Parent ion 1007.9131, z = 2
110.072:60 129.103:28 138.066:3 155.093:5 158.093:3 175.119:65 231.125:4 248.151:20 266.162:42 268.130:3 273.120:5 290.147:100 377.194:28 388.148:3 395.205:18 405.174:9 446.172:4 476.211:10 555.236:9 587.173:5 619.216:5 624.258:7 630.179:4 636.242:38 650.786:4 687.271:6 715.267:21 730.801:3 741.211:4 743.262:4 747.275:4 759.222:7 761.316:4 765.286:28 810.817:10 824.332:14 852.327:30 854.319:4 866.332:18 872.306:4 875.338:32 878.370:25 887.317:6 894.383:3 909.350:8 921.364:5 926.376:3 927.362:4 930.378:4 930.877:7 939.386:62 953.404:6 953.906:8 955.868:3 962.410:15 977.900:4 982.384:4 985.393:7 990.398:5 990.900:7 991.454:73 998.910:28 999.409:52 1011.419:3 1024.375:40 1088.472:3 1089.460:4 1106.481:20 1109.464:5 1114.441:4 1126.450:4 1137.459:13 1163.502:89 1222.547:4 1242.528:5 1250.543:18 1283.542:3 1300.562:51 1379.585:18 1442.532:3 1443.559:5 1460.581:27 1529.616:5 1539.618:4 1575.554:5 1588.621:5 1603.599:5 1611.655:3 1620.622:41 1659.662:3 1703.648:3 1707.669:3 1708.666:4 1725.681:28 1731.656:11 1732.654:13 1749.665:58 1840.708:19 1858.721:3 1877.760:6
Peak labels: imm(H) = 110.072, y1-NH3+ = 158.093, y1+ = 175.119, b2-H2O+ = 248.151, b2+ = 266.162, y2-NH3+ = 273.120, y2+ = 290.147, b3-H2O+ = 377.194, y3-NH3+ = 388.148, b3+ = 395.205, y3+ = 405.174, y4+ = 476.211, b4+ = 555.236, internal EC(+57.02)C(+57.02)H = 587.173, y5-NH3+ = 619.216, y5+ = 636.242, y11++ = 650.786, a5+ = 687.271, b5+ = 715.267, y12++ = 730.801, y6-H2O+ = 747.275, y6+ = 765.286, y13++ = 810.817, a6+ = 824.332, b6+ = 852.327, y14-H2O++ = 866.332, y14++ = 875.338, y7+ = 878.370, b7+ = 909.350, y15-H2O++ = 930.378, y15-NH3++ = 930.877, y15++ = 939.386, y8+ = 991.454, precursor-H2O++ = 998.910, precursor-NH3++ = 999.409, b8+ = 1024.375, y9-H2O+ = 1088.472, y9-NH3+ = 1089.460, y9+ = 1106.481, a9+ = 1109.464, b9+ = 1137.459, y10+ = 1163.502, a10+ = 1222.547, b10+ = 1250.543, y11-NH3+ = 1283.542, y11+ = 1300.562, b11+ = 1379.585, y12-NH3+ = 1443.559, y12+ = 1460.581, b12+ = 1539.618, y13-NH3+ = 1603.599, y13+ = 1620.622, b14-H2O+ = 1707.669, b14-NH3+ = 1708.666, b14+ = 1725.681, y14-H2O+ = 1731.656, y14-NH3+ = 1732.654, y14+ = 1749.665, b15+ = 1840.708, y15+ = 1877.760
Candidate: HKEC(+57.02)C(+57.02)HGDLLEC(+57.02)ADDR 99%
Modified residues: carbamidomethylation on C4, carbamidomethylation on C5 and carbamidomethylation on C12
Precursor mass error: +1.2 ppm

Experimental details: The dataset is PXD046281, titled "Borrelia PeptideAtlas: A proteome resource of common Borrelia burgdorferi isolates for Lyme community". The sample was sourced from Borreliella burgdorferi.